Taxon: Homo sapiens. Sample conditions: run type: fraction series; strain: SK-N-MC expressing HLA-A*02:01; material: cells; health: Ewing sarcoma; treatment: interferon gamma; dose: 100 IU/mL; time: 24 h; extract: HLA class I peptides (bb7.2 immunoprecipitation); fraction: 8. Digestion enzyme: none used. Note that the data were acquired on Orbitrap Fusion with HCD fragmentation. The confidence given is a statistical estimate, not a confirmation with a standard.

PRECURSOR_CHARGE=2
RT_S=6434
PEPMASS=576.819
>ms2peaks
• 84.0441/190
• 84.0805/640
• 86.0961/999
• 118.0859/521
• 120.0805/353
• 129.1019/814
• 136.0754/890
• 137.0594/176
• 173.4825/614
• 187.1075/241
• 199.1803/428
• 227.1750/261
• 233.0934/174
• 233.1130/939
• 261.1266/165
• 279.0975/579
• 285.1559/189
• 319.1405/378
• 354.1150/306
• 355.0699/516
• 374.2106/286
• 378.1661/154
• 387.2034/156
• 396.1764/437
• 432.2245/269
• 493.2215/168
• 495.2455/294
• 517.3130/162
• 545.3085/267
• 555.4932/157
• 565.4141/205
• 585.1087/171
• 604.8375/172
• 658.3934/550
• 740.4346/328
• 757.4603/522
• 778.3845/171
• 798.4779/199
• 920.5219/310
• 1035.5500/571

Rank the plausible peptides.
IIFGNIVYDV (confident, 99%)

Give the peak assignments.
immonium L/I at 86.0961 | y1 at 118.0859 | immonium F at 120.0805 | immonium Y at 136.0754 | a2 at 199.1803 | b2 at 227.1750 | y2 at 233.1130 | internal YD at 279.0975 | internal GNI at 285.1559 | internal FGN at 319.1405 | y3-H2O at 378.1661 | y3 at 396.1764 | internal IFGN at 432.2245 | y4 at 495.2455 | a5 at 517.3130 | b5 at 545.3085 | b6 at 658.3934 | b7-NH3 at 740.4346 | b7 at 757.4603 | b8 at 920.5219 | b9 at 1035.5500

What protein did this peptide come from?
Coatomer subunit beta (COPB1, P53618), residues 798 to 807.

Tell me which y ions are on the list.
y1, y2, y3 and y4.